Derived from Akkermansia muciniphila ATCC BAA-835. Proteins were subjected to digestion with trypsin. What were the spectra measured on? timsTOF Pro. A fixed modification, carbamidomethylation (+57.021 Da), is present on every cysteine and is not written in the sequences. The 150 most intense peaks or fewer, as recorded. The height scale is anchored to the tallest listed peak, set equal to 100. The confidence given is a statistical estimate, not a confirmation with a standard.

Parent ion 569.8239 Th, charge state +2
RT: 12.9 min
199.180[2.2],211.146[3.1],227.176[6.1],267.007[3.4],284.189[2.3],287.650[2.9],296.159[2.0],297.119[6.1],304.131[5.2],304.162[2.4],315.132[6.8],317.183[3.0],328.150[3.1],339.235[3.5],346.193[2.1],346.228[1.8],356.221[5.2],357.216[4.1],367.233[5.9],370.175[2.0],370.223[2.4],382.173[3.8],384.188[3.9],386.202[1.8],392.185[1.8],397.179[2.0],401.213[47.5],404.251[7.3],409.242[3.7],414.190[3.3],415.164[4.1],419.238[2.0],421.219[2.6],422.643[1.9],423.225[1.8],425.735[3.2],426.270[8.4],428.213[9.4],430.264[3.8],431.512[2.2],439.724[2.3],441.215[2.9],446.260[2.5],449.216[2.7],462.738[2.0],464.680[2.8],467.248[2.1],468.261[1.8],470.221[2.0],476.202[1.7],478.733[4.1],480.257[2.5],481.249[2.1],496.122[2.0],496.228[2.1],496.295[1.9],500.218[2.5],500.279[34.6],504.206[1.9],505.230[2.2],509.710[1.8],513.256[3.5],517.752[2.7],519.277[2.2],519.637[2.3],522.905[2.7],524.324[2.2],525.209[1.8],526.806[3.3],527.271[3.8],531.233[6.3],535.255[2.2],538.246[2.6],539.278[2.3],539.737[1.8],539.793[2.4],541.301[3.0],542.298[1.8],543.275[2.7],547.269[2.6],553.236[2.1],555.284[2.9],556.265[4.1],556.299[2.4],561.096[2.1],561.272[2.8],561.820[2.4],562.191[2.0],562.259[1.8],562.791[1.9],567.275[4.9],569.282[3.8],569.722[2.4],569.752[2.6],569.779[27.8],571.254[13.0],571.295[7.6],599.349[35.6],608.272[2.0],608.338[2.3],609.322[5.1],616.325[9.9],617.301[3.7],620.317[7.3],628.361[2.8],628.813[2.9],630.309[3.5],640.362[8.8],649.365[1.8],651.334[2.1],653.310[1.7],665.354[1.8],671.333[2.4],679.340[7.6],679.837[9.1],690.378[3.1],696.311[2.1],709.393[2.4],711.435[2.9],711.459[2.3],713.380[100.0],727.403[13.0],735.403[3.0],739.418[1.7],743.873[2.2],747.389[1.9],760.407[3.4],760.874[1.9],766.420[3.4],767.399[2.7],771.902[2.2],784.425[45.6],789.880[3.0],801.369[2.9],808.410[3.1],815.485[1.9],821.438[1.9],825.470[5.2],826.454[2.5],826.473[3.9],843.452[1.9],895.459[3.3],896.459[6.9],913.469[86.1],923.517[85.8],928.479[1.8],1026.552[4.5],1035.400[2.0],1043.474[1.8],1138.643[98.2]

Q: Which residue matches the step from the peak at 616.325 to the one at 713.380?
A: The residue mass of proline (P) is 97.053, which matches the gap of 97.055.

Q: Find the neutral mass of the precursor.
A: In daltons, 1137.633, from (m/z − 1.00728) × 2.

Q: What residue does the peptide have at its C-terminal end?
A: K, that is, lysine.

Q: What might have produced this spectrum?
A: SKPLPPDLGSK
How sure: confident
Runners-up: none close

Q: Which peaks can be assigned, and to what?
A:
y4 404.251
y5 519.277
y6 616.325
y7 713.380
y8 826.454
y9 923.517
b4 426.270
b7 735.403
b3-NH3 296.159
b4-NH3 409.242
precursor 1138.643
KPL internal 339.235
LPPD internal 423.225
PDLGS internal 470.221
PPDLGS internal 567.275

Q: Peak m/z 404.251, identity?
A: m/z 404.251 is due to y4, that is, the last 4 residues (LGSK), charge 1+.

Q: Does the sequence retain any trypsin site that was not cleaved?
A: Missed cleavages: none.

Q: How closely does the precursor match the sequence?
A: Error -5.4 ppm vs. calculated m/z 569.8270.

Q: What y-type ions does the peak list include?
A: y4, y5, y6, y7, y8 and y9.